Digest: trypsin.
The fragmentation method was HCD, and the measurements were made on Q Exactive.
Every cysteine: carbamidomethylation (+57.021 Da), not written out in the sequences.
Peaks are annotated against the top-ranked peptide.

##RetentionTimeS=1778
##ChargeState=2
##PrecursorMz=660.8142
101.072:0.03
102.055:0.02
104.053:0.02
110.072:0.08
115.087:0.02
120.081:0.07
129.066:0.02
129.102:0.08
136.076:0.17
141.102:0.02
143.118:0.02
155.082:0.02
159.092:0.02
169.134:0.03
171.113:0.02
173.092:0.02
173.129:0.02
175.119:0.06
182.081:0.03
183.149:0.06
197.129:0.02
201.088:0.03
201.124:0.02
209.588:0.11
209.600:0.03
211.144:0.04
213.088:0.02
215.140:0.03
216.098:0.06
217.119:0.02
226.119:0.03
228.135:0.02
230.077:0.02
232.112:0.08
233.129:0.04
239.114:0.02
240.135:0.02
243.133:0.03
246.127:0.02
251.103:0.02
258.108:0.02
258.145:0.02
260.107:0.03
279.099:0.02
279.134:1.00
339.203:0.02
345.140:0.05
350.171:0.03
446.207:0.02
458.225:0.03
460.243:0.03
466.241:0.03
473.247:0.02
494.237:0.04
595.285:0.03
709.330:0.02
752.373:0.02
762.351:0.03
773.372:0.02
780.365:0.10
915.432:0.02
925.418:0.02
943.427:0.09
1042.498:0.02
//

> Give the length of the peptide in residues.
Peptide length = 12 residues.

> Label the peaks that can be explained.
182.081 (y1 +Y) | 279.134 (y2 +P) | 171.113 (b2 +VA) | 494.237 (b5 +EGH) | 595.285 (b6 +T) | 709.330 (b7 +N) | 780.365 (b8 +A) | 943.427 (b9 +Y) | 1042.498 (b10 +V) | 762.351 (b8-18) | 925.418 (b9-18) | 143.118 (a2) | 466.241 (a5) | 752.373 (a8) | 915.432 (a9) | 169.134 (int(VP-28)) | 173.092 (int(AE-28)) | 197.129 (int(VP)) | 201.088 (int(AE)) | 216.098 (int(TN)) | 239.114 (int(HT)) | 258.108 (int(AEG)) | 102.055 (immonium E) | 110.072 (immonium H) | 136.076 (immonium Y)

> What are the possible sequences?
VAEGHTNAYVPY [99%]

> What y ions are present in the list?
y1 and y2.

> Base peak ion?
Ion: y2. m/z: 279.134. Corresponds to the last 2 residues (PY), charge 1+.

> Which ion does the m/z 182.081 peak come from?
m/z 182.081, ion y1, the last residue (Y), charge 1+.